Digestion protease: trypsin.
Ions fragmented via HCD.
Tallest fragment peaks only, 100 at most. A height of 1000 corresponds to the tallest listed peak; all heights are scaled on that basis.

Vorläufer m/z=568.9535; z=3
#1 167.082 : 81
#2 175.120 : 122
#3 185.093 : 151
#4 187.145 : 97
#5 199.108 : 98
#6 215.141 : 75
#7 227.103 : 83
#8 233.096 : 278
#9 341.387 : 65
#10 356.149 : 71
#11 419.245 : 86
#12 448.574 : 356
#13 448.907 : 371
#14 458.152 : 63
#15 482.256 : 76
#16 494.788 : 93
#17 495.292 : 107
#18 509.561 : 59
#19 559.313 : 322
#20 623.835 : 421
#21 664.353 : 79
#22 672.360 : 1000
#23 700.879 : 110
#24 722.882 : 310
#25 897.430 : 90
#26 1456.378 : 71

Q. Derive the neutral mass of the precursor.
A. It is 1703.839 Da, since (m/z − 1.00728) × 3 gives that value.

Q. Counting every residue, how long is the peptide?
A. It contains 14 residues.

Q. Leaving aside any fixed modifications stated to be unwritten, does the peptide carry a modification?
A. No modification to report.

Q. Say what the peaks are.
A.
- 175.120: y1 +R
- 419.245: y3 +PF
- 494.788: y8^2
- 559.313: y9^2 +E
- 623.835: y10^2 +E
- 672.360: y11^2 +P
- 448.574: y11^3
- 722.882: y12^2 +T
- 482.256: y12^3
- 233.096: a2
- 199.108: internal-TP
- 227.103: internal-PE
- 356.149: internal-PEE
- 448.907: y11^3+i
- 495.292: y8^2+i

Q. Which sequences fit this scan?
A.
- EMTPEEIVNSRPFR (99%)